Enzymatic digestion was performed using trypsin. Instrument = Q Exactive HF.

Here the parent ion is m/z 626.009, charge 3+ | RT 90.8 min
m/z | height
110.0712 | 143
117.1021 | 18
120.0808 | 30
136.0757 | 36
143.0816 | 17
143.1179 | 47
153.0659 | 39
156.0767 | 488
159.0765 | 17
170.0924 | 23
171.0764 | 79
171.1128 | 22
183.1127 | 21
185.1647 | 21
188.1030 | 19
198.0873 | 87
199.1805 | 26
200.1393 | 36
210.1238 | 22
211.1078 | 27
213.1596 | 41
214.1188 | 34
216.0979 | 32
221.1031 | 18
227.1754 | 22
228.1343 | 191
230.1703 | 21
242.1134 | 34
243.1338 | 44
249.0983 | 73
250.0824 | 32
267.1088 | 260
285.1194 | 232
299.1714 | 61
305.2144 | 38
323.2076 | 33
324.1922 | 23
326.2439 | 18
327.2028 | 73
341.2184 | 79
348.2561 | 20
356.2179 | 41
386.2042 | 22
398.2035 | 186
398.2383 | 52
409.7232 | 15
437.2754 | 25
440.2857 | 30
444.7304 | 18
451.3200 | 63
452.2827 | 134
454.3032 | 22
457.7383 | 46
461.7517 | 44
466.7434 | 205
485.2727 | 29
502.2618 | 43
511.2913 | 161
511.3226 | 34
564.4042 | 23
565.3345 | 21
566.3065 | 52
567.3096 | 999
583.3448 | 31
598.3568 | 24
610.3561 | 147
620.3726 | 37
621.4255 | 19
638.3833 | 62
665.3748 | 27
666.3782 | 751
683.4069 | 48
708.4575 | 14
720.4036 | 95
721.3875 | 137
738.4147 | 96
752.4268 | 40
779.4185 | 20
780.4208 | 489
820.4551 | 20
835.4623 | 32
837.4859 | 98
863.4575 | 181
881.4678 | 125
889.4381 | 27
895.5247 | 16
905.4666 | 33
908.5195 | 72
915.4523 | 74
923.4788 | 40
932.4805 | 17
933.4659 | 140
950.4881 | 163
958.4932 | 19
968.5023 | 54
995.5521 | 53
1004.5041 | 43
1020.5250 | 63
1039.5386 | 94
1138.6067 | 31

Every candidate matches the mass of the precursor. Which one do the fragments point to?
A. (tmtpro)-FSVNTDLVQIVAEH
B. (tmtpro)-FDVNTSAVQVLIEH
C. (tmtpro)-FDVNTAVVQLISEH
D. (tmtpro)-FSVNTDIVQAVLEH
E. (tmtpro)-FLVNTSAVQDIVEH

Answer: B
Matched b and y ion counts: 7 for A, 17 for B, 8 for C, 8 for D and 3 for E.

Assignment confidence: 0.99
Ions assigned: 567.3096 (b2) | 666.3782 (b3) | 780.4208 (b4) | 156.0767 (y1) | 267.1088 (y2-H2O) | 285.1194 (y2) | 228.1343 (internal VQ) | 398.2035 (y3) | 863.4575 (b5-H2O) | 950.4881 (b6-H2O) | 511.2913 (y4) | 610.3561 (y5) | 110.0712 (Imm-H) | 721.3875 (y6-NH3) | 452.2827 (b1) | 881.4678 (b5) | 837.4859 (y7) | 738.4147 (y6) | 720.4036 (y6-H2O) | 1039.5386 (b7) | 198.0873 (internal NT-H2O) | 341.2184 (internal QVL) | 327.2028 (internal VQV) | 908.5195 (y8) | 638.3833 (a3) | 299.1714 (internal AVQ) | 968.5023 (b6) | 995.5521 (y9) | 398.2383 (internal AVQV) | 143.1179 (internal AV-CO) | 243.1338 (internal IE) | 356.2179 (internal LIE) | 213.1596 (internal VL) | 752.4268 (a4) | 305.2144 (whole tag) | 200.1393 (internal VQ-CO) | 214.1188 (internal VN) | 216.0979 (internal NT) | 1138.6067 (b8) | 440.2857 (internal VQVL) | 120.0808 (Imm-F) | 199.1805 (internal LI-CO) | 386.2042 (internal SAVQ) | 227.1754 (internal LI) | 171.1128 (internal AV) | 454.3032 (internal QVLI) | 185.1647 (internal VL-CO) | 820.4551 (y7-NH3) | 188.1030 (internal NT-CO) | 326.2439 (internal VLI) | 159.0765 (internal SA)